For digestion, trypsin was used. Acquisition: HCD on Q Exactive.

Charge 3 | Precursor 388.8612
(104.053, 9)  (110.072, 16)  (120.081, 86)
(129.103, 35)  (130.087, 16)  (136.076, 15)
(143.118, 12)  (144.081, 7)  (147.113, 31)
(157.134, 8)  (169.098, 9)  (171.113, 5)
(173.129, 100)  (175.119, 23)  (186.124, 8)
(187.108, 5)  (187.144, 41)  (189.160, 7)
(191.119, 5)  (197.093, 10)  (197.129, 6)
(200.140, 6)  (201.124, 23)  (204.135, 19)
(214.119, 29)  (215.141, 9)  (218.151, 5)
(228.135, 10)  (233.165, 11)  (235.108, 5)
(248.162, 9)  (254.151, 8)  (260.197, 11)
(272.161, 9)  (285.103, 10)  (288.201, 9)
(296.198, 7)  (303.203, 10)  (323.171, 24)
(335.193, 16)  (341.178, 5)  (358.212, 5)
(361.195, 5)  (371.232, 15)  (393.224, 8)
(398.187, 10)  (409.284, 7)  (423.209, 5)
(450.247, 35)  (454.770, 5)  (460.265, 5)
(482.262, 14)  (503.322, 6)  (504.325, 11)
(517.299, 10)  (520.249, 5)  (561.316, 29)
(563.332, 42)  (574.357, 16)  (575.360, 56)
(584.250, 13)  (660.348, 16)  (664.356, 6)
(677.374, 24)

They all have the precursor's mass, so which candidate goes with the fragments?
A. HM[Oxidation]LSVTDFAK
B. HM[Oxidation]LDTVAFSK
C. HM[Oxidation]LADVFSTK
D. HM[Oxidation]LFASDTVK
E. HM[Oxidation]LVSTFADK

Choice C, HM[Oxidation]LADVFSTK.

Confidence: 0.99
Ion assignments:
imm. M 104.05
imm. H 110.07
imm. F 120.08
y1-H2O 129.10
y1-NH3 130.09
y1 147.11
y2 248.16
b2 285.10
y3 335.19
b3 398.19
y4 482.26
b5-CH4SO 520.25
b5 584.25